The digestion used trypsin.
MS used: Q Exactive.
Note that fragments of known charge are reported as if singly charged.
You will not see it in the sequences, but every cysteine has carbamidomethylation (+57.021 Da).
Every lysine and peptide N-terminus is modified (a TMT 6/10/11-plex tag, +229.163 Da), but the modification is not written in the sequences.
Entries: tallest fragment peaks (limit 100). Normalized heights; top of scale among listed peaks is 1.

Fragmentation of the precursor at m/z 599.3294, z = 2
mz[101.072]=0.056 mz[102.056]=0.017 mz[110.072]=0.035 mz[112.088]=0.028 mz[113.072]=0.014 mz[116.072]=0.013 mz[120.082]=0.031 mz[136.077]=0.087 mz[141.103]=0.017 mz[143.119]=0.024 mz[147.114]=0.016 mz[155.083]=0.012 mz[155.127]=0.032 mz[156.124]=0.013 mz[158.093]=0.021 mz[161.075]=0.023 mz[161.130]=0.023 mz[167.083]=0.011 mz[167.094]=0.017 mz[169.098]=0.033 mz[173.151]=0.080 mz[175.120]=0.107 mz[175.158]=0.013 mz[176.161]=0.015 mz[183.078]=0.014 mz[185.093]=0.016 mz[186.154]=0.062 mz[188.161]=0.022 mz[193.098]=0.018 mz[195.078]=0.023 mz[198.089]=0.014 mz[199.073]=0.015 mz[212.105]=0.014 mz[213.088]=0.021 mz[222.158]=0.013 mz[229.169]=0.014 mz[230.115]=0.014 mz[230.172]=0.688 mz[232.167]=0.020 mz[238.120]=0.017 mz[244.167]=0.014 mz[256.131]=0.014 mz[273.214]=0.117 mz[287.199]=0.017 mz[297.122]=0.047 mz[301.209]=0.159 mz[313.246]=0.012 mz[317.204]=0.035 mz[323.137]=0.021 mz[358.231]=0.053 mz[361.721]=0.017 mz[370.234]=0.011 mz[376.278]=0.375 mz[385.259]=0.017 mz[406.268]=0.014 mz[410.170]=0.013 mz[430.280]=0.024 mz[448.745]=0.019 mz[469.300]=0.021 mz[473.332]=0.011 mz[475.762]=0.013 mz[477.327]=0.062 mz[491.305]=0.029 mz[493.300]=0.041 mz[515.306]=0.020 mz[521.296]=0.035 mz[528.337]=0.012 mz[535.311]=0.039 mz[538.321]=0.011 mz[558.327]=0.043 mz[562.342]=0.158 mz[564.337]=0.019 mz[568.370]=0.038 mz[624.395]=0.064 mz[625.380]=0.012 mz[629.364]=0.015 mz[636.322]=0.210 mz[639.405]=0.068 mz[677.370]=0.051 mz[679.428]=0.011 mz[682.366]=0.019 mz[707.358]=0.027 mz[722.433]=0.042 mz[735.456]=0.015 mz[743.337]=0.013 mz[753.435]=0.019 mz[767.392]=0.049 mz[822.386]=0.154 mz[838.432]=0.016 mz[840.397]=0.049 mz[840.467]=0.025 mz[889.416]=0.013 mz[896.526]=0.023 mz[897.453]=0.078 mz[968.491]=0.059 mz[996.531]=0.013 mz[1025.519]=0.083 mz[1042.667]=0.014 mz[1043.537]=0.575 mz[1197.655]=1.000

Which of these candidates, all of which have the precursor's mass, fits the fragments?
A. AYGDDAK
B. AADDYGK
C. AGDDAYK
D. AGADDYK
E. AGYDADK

The answer is E. In terms of matched b and y ions, the counts are 8 for A, 4 for B, 5 for C, 5 for D and 11 for E.

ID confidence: very strong
Labelled peaks: Y immonium (136.077), cleaved tag (230.172), a(1) (273.214), b(1) (301.209), b(2) (358.231), y(1) (376.278), y(2) (491.305), a(3) (493.300), b(3) (521.296), y(3) (562.342), b(4) (636.322), y(4) (677.370), b(5) (707.358), b(6) (822.386), y(6) (897.453), precursor (1197.655)